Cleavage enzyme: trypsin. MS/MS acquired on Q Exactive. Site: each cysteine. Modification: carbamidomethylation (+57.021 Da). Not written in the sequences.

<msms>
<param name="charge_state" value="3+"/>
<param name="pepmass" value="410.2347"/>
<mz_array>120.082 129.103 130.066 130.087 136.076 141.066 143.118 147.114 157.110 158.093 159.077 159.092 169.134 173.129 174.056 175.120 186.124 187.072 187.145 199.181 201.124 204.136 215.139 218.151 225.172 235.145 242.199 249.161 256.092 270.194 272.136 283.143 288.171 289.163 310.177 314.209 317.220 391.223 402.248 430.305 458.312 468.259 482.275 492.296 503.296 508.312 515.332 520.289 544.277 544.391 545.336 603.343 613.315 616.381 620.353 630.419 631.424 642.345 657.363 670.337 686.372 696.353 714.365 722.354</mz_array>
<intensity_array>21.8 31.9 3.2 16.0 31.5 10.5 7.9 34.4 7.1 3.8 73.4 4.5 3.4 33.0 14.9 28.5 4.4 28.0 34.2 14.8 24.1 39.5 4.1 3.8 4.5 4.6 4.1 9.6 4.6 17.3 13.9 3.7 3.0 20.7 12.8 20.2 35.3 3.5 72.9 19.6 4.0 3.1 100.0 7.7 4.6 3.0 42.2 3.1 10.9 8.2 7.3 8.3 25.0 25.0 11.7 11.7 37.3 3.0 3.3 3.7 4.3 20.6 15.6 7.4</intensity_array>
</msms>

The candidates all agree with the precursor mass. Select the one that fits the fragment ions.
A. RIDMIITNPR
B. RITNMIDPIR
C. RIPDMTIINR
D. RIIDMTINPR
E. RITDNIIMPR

(C)
Matched b and y fragment ions: 2 for A, 3 for B, 9 for C, 2 for D and 3 for E.

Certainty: high
Labelled peaks: y1 +R 175.120, y2 +N 289.163, y3 +I 402.248, y4 +I 515.332, y5 +T 616.381, b2 +RI 270.194, b4 +PD 482.275, b5 +M 613.315, b6 +T 714.365, y1-H2O 157.110, y1-NH3 158.093, y2-NH3 272.136, b6-H2O 696.353, a2 242.199, a6 686.372